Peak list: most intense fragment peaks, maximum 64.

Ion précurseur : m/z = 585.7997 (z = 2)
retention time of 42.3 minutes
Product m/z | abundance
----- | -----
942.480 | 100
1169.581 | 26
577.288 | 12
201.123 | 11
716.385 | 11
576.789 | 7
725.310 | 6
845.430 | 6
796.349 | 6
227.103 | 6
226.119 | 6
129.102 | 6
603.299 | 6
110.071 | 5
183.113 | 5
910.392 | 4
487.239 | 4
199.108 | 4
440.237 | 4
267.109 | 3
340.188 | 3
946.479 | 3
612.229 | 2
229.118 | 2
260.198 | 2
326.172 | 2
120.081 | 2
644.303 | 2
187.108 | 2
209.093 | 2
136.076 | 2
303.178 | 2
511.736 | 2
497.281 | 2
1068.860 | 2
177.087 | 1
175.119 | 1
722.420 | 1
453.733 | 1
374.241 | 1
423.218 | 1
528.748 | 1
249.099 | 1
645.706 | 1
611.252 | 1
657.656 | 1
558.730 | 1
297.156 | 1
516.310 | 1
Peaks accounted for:
- 175.119: y1 +R
- 303.178: y2 +Q
- 440.237: y3 +H
- 603.299: y4 +Y
- 716.385: y5 +L
- 845.430: y6 +E
- 423.218: y6^2
- 942.480: y7 +P
- 229.118: b2 +EV
- 326.172: b3 +P
- 201.123: a2
- 576.789: precursor-H2O^2
- 577.288: precursor-NH3^2
- 199.108: int(PE-CO)
- 209.093: int(PE-H2O)
- 227.103: int(PE)
- 340.188: int(PEL)
- 110.071: Imm-H
- 136.076: Imm-Y
Likeliest peptide: EVPELYHQR
Posterior probability: 0.99
Mods: none
Precursor error: +1.6 ppm
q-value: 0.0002
Protein match: KIF-binding protein (KIFBP, Q96EK5)

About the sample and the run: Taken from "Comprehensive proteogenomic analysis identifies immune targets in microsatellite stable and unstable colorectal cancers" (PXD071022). The sample was obtained from Homo sapiens. No protease was used to prepare these peptides. What were the spectra measured on? Orbitrap Ascend.